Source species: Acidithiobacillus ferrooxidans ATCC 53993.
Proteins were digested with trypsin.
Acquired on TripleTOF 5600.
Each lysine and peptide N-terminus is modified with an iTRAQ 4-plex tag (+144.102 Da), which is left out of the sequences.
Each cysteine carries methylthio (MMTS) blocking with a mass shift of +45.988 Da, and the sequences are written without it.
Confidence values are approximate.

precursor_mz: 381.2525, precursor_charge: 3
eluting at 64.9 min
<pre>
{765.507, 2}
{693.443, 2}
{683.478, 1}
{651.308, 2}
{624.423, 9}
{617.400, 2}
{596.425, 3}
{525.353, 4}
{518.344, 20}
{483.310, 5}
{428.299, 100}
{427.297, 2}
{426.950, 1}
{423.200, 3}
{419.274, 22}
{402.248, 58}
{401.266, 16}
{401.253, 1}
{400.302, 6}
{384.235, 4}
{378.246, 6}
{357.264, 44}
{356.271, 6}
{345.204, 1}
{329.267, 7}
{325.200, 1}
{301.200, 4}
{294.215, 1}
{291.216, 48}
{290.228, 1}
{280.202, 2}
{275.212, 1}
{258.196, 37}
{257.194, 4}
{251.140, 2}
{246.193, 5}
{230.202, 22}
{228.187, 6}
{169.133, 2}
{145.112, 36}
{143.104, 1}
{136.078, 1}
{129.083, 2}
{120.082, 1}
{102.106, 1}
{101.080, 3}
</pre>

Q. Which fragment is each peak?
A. y1 at 291.216, y2 at 419.274, y3 at 518.344, b1 at 258.196, b2 at 357.264, b3 at 428.299, b4 at 525.353, b5 at 624.423, y2-H2O at 401.266, y2-NH3 at 402.248, a1 at 230.202, a2 at 329.267, a3 at 400.302, a5 at 596.425

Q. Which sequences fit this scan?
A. IVAPVVQK
Est. probability: 99%

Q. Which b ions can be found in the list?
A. b1, b2, b3, b4 and b5.

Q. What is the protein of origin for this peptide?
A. Hopanoid biosynthesis protein HpnM (DN052_15240, A0A2W1KL00), residues 74 to 81.